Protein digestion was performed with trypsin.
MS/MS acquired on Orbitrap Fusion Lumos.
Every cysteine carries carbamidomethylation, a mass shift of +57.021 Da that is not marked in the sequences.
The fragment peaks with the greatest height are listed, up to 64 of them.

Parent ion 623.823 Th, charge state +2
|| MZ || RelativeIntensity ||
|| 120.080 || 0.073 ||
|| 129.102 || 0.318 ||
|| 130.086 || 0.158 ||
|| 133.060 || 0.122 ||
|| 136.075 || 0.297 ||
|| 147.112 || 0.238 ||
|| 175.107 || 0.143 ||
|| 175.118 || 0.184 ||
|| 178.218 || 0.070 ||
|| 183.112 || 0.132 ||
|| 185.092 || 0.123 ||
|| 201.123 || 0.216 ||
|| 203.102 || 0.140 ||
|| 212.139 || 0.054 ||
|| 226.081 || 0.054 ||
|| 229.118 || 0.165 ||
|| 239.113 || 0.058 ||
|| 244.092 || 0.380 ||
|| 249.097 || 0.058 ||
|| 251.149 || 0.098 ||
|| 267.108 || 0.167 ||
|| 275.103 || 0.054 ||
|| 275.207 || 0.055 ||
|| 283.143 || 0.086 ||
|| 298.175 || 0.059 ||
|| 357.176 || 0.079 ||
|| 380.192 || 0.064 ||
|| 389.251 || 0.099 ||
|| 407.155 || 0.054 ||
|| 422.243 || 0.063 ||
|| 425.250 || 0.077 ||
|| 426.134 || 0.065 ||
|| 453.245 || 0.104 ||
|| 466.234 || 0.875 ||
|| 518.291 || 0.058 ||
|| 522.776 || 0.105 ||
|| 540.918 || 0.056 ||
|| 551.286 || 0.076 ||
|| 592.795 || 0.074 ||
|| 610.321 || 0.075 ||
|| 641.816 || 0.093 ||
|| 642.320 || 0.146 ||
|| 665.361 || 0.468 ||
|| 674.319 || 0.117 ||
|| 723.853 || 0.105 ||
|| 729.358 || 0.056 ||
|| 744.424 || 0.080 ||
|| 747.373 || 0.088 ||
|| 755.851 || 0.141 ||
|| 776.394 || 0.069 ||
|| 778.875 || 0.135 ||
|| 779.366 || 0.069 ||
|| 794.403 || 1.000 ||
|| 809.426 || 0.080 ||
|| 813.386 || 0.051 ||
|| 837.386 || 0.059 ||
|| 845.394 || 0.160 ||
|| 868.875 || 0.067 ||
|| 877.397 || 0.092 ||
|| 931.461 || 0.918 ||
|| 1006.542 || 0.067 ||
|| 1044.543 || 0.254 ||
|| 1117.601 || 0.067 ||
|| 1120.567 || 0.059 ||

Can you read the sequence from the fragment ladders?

The precursor is at m/z 623.823, its charge is 2+, and its neutral mass is 1245.631 Da.

Start at 19.018 (water plus a proton) and follow the y series from the C-terminus:
y1 175.118: +156.100 = R
y3 389.251: +214.133 = a gap, perhaps L/I + T
y4 518.291: +129.040 = E
y5 665.361: +147.070 = F
y6 794.403: +129.042 = E
y7 931.461: +137.058 = H
y8 1044.543: +113.082 = L/I
Delta (MH+ - last y): 202.10 = a gap, perhaps A + M, or T + T

The b series goes from the N-terminus, and its starting value is a proton (1.007):
b2 203.102: +202.095 = a gap, perhaps A + M, or T + T
b4 453.245: +250.143 = a gap, perhaps H + L/I
b6 729.358: +276.113 = a gap, perhaps E + F

What the steps support is <202.095>LHEFE<214.133>R; they leave the rest open. Leu and Ile weigh the same, so both are written L.

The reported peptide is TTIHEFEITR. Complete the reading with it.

202.095 Da is TT, whose residues add up to 202.095.
214.133 Da is IT, whose residues add up to 214.132.
Total: 1245.635 Da calculated, 1245.631 Da from the precursor.

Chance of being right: 0.99
Peak labels:
* 794.403 = y6
* 931.461 = y7
* 466.234 = y7++
* 665.361 = y5
* 1044.543 = y8
* 175.118 = y1
* 267.108 = internal HE
* 175.107 = a2
* 203.102 = b2
* 185.092 = b2-H2O
* 522.776 = y8++
* 453.245 = b4
* 389.251 = y3
* 251.149 = internal IH
* 425.250 = a4
* 120.080 = F immonium
* 776.394 = y6-H2O
* 380.192 = internal IHE
* 298.175 = b3-H2O
* 239.113 = internal HE-CO
* 518.291 = y4
* 249.097 = internal HE-H2O
* 729.358 = b6